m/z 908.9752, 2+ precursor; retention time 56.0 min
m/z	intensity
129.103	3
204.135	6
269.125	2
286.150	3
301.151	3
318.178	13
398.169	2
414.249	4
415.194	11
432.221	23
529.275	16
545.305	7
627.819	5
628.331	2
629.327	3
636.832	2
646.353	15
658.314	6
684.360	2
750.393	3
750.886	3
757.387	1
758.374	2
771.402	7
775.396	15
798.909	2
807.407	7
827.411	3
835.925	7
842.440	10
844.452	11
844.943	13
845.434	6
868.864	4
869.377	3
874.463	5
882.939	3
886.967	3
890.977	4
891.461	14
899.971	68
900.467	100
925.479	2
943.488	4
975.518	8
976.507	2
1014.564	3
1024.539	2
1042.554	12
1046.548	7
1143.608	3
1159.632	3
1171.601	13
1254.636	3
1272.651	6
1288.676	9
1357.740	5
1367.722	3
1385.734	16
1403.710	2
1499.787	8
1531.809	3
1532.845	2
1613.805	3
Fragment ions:
204.135 y2 +GK
318.178 y3 +N
432.221 y4 +N
545.305 y5 +I
646.353 y6 +T
775.396 y7 +E
874.463 y8 +V
975.518 y9 +T
1046.548 y10 +A
1159.632 y11 +I
1288.676 y12 +E
1403.710 y13 +D
1531.809 y14 +K
844.452 y15++ +R
286.150 b2 +ER
414.249 b3 +K
529.275 b4 +D
658.314 b5 +E
771.402 b6 +I
842.440 b7 +A
943.488 b8 +T
1042.554 b9 +V
1171.601 b10 +E
1272.651 b11 +T
636.832 b11++
1385.734 b12 +I
1499.787 b13 +N
750.393 b13++
1613.805 b14 +N
807.407 b14++
835.925 b15++ +G
129.103 y1-H2O
301.151 y3-NH3
415.194 y4-NH3
629.327 y6-NH3
757.387 y7-H2O
758.374 y7-NH3
269.125 b2-NH3
925.479 b8-H2O
1024.539 b9-H2O
1254.636 b11-H2O
627.819 b11-H2O++
1367.722 b12-H2O
684.360 b12-H2O++
798.909 b14-NH3++
827.411 b15-NH3++
1014.564 a9
1143.608 a10
1357.740 a12
899.971 prec-H2O++
900.467 prec-NH3++
Proposed sequence: ERKDEIATVETINNGK (prob. 0.99)
Intensity explained: 89%
Bonds covered: 15 of 15
Taxon: Mus musculus
Residues the ladder does not order: none

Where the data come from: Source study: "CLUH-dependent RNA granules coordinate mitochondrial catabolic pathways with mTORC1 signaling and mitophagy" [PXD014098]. organism=Mus musculus. Proteins extracted in 4% SDS, acetone precipitated, reduced/alkylated, LysC/trypsin digested, SDB-RPS StageTip desalted; Easy nLC 1000 with 50 cm C18 column, 240 min gradient, Q Exactive Plus DDA top10 HCD; MaxQuant LFQ. Experimental condition: material: primary hepatocytes; genotype: liver-specific Cluh knockout. Digest: trypsin. The peptide ions were fragmented by HCD.